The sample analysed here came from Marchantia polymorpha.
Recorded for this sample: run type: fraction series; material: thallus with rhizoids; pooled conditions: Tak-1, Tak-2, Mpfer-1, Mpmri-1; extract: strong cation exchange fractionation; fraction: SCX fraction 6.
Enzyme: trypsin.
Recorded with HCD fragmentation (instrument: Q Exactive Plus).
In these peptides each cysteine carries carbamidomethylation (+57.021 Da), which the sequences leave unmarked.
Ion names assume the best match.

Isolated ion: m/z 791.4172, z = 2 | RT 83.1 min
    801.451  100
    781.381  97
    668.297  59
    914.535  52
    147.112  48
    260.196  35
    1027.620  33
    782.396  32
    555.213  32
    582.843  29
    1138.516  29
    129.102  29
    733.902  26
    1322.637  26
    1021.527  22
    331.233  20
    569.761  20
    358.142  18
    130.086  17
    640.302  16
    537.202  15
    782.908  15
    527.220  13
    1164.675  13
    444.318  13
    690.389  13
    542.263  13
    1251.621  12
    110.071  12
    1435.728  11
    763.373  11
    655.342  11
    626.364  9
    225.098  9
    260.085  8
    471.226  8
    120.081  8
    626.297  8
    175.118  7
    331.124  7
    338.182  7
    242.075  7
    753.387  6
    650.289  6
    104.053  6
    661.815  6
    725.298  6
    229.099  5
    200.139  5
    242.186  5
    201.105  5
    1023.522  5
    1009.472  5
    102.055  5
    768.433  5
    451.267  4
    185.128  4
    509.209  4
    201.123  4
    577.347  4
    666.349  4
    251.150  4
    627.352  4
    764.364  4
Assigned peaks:
y1+ 147.112
y2+ 260.196
y3+ 331.233
y4+ 444.318
y7+ 801.451
y8+ 914.535
y9+ 1027.620
y10+ 1164.675
y10++ 582.843
y11++ 626.364
y13++ 690.389
y14++ 733.902
b3+ 260.085
b4+ 331.124
b6+ 555.213
b7+ 668.297
b8+ 781.381
b10+ 1009.472
b11+ 1138.516
b11++ 569.761
b12++ 626.297
b13+ 1322.637
b13++ 661.815
b14+ 1435.728
y1-H2O+ 129.102
y1-NH3+ 130.086
y2-H2O+ 242.186
b3-H2O+ 242.075
b6-H2O+ 537.202
b7-H2O+ 650.289
b8-H2O+ 763.373
a6+ 527.220
a7+ 640.302
a8+ 753.387
precursor-NH3++ 782.908
int LA 185.128
int PM-CO 201.105
int SH 225.098
int PM 229.099
int HL 251.150
int SHL 338.182
int PME 358.142
int SHLI 451.267
int IPME 471.226
int PMELA 542.263
int PMELAL 655.342
E immonium 102.055
M immonium 104.053
H immonium 110.071
Possible sequences:
  DSGASHLIPMELALK, high
Chemical formula: C69H116N18O22S
Monoisotopic mass: 1580.8232 Da
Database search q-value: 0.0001